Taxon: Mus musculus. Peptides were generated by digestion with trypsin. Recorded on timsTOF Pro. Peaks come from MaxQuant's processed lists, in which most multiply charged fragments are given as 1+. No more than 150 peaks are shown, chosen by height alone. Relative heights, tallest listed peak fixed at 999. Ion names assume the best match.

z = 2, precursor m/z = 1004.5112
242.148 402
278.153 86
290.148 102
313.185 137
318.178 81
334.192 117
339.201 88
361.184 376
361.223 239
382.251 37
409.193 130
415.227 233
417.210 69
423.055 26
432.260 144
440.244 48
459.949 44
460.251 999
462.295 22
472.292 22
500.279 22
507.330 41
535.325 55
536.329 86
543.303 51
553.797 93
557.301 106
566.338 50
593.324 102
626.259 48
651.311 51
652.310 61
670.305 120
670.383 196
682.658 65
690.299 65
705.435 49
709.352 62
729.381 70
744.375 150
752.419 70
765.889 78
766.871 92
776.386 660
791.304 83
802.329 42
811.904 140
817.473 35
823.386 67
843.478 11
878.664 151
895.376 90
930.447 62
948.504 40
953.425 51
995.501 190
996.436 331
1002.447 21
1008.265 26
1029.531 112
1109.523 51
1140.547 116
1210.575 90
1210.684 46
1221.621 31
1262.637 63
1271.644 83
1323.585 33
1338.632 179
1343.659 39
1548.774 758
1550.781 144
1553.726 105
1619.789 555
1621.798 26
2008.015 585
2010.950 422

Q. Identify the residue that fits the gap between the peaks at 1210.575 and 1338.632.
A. That is a gap of 128.057, so it matches glutamine (Q) (residue mass 128.059).

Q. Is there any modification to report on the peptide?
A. No.

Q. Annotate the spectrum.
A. b3 242.148, y2 278.153, internal AFA 290.148, internal VAF 318.178, internal PLQ 339.201, y3 409.193, a5 432.260, b5 460.251, b6 557.301, y5 651.311, b7 670.383, y13-H2O(2+) 765.889, y7 895.376, parent-H2O(2+) 995.501, y8 996.436, y9 1109.523, y10 1210.575, y11 1338.632, y13 1548.774, y14 1619.789, parent 2008.015

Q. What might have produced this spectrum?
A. AVAFAPLQTLTDEEIMMK
Certainty: 99%